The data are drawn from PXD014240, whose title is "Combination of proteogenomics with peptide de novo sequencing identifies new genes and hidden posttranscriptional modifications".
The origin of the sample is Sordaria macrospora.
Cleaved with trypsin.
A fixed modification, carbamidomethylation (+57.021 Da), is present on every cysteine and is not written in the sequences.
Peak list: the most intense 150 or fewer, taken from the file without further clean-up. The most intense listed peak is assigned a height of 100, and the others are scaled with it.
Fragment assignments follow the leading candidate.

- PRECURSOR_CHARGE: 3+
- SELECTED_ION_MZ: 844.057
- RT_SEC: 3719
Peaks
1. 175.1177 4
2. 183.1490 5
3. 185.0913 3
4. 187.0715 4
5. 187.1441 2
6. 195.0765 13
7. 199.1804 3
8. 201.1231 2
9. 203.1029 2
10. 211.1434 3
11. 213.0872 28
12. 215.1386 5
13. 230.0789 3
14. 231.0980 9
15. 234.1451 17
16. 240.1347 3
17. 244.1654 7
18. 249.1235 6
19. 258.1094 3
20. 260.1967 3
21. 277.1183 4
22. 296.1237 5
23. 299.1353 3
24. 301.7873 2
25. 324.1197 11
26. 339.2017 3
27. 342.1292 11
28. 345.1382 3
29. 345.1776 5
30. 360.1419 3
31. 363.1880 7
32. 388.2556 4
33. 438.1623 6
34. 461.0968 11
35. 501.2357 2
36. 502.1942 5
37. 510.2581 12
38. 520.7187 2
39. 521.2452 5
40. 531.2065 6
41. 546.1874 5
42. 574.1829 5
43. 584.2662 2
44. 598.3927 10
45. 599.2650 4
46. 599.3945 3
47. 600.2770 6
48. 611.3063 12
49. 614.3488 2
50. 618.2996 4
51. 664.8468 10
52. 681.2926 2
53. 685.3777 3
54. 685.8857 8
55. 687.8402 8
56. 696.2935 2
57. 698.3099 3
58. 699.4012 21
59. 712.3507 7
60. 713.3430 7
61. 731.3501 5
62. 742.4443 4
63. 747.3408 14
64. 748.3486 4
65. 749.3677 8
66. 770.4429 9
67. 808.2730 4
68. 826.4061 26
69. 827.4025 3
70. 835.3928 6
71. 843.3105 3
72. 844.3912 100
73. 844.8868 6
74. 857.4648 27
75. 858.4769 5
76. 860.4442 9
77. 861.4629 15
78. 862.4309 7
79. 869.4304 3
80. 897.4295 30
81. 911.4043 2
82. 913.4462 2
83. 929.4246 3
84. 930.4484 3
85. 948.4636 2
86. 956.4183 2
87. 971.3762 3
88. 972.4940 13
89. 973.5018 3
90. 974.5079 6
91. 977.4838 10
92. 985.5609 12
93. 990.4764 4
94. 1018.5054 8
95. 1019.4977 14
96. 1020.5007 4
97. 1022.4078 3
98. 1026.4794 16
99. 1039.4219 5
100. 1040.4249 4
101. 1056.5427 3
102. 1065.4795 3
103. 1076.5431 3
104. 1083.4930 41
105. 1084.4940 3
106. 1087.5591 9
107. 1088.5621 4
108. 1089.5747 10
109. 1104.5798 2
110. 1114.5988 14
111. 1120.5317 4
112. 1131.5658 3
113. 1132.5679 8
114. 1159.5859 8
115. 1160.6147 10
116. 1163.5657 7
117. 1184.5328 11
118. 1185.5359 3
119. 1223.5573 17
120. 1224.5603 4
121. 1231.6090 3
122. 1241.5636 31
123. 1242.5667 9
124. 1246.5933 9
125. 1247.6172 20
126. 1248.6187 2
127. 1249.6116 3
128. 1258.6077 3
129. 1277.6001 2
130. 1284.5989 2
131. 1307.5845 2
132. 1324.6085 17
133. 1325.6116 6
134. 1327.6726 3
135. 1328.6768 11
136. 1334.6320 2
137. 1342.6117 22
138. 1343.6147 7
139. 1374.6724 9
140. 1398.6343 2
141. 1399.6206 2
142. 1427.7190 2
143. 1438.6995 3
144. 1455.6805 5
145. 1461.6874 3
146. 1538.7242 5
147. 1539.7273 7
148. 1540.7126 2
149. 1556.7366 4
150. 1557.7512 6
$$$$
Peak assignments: 234.1451 y2 +SK; 363.1880 y3 +E; 510.2581 y4 +F; 611.3063 y5 +T; 712.3507 y6 +T; 826.4061 y7 +N; 897.4295 y8 +A; 1026.4794 y9 +E; 1083.4930 y10 +G; 1184.5328 y11 +T; 1241.5636 y12 +G; 1342.6117 y13 +T; 1455.6805 y14 +L; 1556.7366 y15 +T; 231.0980 b2 +(+42.01)-ST; 360.1419 b3 +E; 531.2065 b5 +NG; 345.1776 y3-H2O; 1065.4795 y10-H2O; 584.2662 y11-NH3²⁺; 1223.5573 y12-H2O; 1324.6085 y13-H2O; 1438.6995 y14-NH3; 1538.7242 y15-H2O; 1539.7273 y15-NH3; 213.0872 b2-H2O; 342.1292 b3-H2O; 203.1029 a2; 258.1094 int. GEA; 345.1382 int. TEN; 827.4025 y7 13C; 1084.4940 y10 13C; 1185.5359 y11 13C; 1224.5603 y12-H2O 13C; 1242.5667 y12 13C; 1325.6116 y13-H2O 13C; 1343.6147 y13 13C; 1557.7512 y15 13C
Likeliest peptide: (+42.01)-STENGTNDITLTGTGEANTTFESK
Confidence: 0.90
Modified residues: acetylation on the N-terminus; Calculated mass: 2529.1355 Da; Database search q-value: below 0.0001; Taxon: Sordaria macrospora; Stretches of unproven order: S1-T2, N4-G5, T6-I9, S23-K24
Likely co-fragmented peptide: RFEGQELSAIDYM(+15.99)DDGSPIQLK (3+), giving 260.1967 y2; 388.2556 y3; 598.3927 y5; 618.2996 b5; 742.4443 y7; 747.3408 b6; 972.4940 y9